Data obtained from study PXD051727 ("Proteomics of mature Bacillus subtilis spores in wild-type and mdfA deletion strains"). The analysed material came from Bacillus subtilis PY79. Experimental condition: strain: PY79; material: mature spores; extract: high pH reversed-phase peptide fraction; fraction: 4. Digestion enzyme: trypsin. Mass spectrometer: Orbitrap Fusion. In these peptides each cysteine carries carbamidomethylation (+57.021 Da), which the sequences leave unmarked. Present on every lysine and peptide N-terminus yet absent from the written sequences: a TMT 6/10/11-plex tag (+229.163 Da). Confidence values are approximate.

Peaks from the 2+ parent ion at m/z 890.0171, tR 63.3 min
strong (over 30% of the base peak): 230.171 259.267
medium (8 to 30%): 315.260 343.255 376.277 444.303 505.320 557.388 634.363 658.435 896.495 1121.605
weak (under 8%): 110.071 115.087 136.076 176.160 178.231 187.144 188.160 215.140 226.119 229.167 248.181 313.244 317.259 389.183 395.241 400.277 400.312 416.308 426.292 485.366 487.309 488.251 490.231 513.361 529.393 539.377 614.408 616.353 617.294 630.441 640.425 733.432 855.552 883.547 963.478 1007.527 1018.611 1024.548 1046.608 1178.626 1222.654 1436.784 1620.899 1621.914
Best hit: ITITPQYVEEK [99%]
Modifications: only the fixed ones
Molecular formula: C76[13C]8H137N15[15N]2O24
Calculated monoisotopic mass: 1778.0231 Da
Cleavages seen: 10 of 10
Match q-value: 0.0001
Source protein: ATP-dependent protease ATPase subunit ClpY (clpY, P39778)
Protein's organism: Bacillus subtilis
Observed mass: 1778.020 Da
Order not shown by the fragments: none
Assigned peaks: 136.076: imm. Y | 187.144: int TI-CO | 215.140: int TI | 226.119: int PQ | 230.171: whole tag | 315.260: a1 | 343.255: b1 | 376.277: y1 | 389.183: int PQY | 416.308: a2 | 426.292: b2-H2O | 444.303: b2 | 487.309: y2-H2O | 488.251: int PQYV | 490.231: int TPQY | 505.320: y2 | 529.393: a3 | 539.377: b3-H2O | 557.388: b3 | 616.353: y3-H2O | 617.294: int PQYVE | 630.441: a4 | 634.363: y3 | 640.425: b4-H2O | 658.435: b4 | 733.432: y4 | 855.552: a6 | 883.547: b6 | 896.495: y5 | 1007.527: y6-NH3 | 1018.611: a7 | 1024.548: y6 | 1046.608: b7 | 1121.605: y7 | 1222.654: y8 | 1436.784: y10